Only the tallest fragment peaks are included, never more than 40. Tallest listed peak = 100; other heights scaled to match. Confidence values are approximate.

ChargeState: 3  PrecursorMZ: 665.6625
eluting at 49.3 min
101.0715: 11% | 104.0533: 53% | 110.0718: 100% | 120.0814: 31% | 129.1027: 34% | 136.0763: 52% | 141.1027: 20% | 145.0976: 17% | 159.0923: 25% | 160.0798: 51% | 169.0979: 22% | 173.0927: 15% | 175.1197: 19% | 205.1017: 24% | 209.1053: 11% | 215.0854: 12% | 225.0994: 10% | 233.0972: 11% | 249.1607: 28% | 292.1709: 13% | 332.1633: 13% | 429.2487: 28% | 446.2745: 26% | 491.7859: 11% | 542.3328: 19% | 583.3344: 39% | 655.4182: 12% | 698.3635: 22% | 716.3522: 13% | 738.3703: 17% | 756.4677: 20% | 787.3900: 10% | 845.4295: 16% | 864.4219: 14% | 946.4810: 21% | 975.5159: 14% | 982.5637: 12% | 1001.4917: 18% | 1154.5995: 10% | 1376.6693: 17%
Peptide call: YINEPTYLHSVVESGMR
Conf.: fairly confident, 90%
Mods: none; Chemical formula: C88H135N23O28S; Calculated monoisotopic mass: 1993.9568 Da; From protein: Tryptophan--tRNA ligase, mitochondrial (MSW1, P04803); Species: Saccharomyces cerevisiae; Residues whose order the peaks leave open: Y1-E4, P5-L8, S10-M16
Peak identities:
m/z 110.0718: imm(H)
m/z 104.0533: imm(M)
m/z 136.0763: imm(Y)
m/z 249.1607: a2
m/z 175.1197: y1
m/z 1001.4917: y9
m/z 738.3703: y13^2+
m/z 864.4219: y8

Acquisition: The origin of the sample is Saccharomyces cerevisiae. Enzymatic digestion was performed using trypsin. How were the ions fragmented? By HCD.